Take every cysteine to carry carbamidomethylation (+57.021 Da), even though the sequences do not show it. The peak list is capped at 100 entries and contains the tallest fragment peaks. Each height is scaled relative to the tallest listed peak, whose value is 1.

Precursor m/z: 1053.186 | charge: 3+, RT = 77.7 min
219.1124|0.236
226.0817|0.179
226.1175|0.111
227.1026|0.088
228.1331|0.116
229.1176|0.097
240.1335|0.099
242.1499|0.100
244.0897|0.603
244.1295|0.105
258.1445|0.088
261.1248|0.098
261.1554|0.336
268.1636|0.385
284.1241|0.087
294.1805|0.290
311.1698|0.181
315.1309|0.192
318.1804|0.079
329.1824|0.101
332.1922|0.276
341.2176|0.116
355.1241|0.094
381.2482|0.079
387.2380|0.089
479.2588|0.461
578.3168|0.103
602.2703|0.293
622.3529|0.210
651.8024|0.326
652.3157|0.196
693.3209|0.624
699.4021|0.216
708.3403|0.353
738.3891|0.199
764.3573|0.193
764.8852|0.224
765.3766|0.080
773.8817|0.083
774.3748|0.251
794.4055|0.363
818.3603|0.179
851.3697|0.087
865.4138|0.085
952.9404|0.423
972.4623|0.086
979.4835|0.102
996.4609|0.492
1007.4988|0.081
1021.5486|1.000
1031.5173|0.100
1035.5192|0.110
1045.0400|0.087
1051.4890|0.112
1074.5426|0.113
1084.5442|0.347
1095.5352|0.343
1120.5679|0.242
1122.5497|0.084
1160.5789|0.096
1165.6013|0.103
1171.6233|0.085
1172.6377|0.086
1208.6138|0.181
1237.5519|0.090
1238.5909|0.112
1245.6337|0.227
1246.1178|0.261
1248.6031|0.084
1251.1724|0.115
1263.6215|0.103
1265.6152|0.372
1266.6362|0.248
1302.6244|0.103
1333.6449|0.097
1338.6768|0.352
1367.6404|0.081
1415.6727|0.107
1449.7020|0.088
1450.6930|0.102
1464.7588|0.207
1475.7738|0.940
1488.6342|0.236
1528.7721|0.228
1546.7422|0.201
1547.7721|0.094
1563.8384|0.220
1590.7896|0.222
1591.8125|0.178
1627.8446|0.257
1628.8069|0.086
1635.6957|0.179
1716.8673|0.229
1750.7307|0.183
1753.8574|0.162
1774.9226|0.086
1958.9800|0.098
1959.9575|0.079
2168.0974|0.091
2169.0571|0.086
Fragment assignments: 294.18 -> y2; 622.35 -> y5; 794.41 -> y7; 996.46 -> y9; 1095.54 -> y10; 1208.61 -> y11; 1265.62 -> y12; 1475.77 -> y14; 738.39 -> y14++; 1590.79 -> y15; 1753.86 -> y16; 979.48 -> y18++; 2168.10 -> y20; 1084.54 -> y20++; 219.11 -> b2; 818.36 -> b8; 1248.60 -> y12-NH3; 228.13 -> internal-AGV; 240.13 -> internal-GVT-H2O; 258.14 -> internal-GVT; 268.16 -> internal-PLG; 311.17 -> internal-EAK-H2O; 315.13 -> internal-NEA; 318.18 -> internal-LGF; 329.18 -> internal-EAK; 381.25 -> internal-PLGL; 693.32 -> internal-PLGFYD
Best hit: AFENEAGVTAPLGFYDPLGLVSDGDEAKFK (90%)
Elemental formula: C144H213N33O47; Monoisotopic mass: 3156.5292 Da; Protein match: Protein fucoxanthin chlorophyll a/c protein (PTTT1_LOCUS16897, A0A8J9S4P9); Residues: 34-63; Protein's organism: Phaeodactylum tricornutum; Precursor neutral mass: 3156.536 Da; Stretches of unproven order: A1-F2, E3-V8, T9-A10, P11-L12, G13-F14, P17-L18, S22-D23, G24-D25, E26-K28, F29-K30

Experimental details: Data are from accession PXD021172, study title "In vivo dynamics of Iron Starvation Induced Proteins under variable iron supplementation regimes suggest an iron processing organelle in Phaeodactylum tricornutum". organism=Phaeodactylum tricornutum. Experimental condition: material: cells. The proteins underwent trypsin digestion. Instrument | Q Exactive Plus.